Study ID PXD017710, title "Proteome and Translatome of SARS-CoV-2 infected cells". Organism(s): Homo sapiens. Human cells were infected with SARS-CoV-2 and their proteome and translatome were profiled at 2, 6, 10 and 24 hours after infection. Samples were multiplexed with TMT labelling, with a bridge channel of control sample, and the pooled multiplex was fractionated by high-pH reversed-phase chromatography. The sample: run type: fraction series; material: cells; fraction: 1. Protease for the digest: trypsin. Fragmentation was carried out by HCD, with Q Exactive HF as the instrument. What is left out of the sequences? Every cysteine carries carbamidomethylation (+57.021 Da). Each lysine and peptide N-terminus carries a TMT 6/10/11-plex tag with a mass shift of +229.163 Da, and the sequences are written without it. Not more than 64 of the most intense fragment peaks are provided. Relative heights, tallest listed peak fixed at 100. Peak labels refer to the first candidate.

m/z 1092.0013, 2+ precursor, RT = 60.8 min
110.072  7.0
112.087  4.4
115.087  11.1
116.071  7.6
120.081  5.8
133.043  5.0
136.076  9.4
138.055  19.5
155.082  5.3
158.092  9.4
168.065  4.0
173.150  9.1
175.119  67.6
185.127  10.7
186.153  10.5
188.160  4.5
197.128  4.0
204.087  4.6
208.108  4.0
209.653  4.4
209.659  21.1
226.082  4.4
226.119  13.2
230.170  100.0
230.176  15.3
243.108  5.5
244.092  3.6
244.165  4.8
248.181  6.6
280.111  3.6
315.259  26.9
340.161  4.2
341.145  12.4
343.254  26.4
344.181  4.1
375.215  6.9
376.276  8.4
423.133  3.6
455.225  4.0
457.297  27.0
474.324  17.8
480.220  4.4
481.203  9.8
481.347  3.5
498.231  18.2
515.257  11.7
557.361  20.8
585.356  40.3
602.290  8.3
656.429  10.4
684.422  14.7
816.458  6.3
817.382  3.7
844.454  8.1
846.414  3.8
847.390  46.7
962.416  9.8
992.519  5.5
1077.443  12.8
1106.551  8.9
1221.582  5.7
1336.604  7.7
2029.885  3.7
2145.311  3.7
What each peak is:
112.087	immonium R-17
120.081	immonium F
133.043	immonium C(cam)
158.092	y1-17
175.119	y1
226.119	int PQ
230.170	whole tag
243.108	int NQ
244.092	int QD
315.259	a1
341.145	int PQD
343.254	b1
423.133	int CFD
457.297	b2
498.231	y4-17
515.257	y4
557.361	a3
585.356	b3
602.290	y5
656.429	a4
684.422	b4
816.458	a5
844.454	b5
847.390	y8
962.416	y9
1077.443	y10
1106.551	b7
1221.582	b8
1336.604	b9
Putative peptide: LNQVCFDDDGTSSPQDR
Confidence in the match: high
Theoretical neutral mass: 2181.9800 Da
Precursor error: +3.7 ppm
Matched intensity: 68%
Backbone bonds with an ion: 11 of 16
Species: Homo sapiens
Measured neutral mass: 2181.988 Da
Order not shown by the fragments: F6-D7, G10-S12, P14-D16